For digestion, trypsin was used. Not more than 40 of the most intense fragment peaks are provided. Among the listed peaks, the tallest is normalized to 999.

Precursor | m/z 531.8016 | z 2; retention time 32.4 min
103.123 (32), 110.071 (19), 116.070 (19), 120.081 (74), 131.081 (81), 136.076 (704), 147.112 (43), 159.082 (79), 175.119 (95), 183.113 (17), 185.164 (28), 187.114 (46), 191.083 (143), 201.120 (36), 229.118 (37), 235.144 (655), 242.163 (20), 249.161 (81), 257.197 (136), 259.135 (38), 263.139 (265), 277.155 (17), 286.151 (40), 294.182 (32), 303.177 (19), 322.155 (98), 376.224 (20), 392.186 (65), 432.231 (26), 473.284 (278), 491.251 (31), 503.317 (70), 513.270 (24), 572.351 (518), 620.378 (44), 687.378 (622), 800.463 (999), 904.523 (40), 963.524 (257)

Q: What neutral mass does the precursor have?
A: It is 1061.589 Da, since (m/z − 1.00728) × 2 gives that value.

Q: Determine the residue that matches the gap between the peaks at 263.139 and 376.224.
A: The step is 113.085; leucine or isoleucine (L/I) has residue mass 113.084 and matches it.

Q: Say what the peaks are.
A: 175.119 [y1 +R], 303.177 [y2 +Q], 473.284 [y4 +GL], 572.351 [y5 +V], 687.378 [y6 +D], 800.463 [y7 +L], 963.524 [y8 +Y], 263.139 [b2 +VY], 376.224 [b3 +L], 491.251 [b4 +D], 286.151 [y2-NH3], 235.144 [a2], 229.118 [int LD], 249.161 [int YL-CO], 277.155 [int YL], 136.076 [immonium Y]

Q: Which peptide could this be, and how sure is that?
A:
  VYLDVGLQR - firm, 99%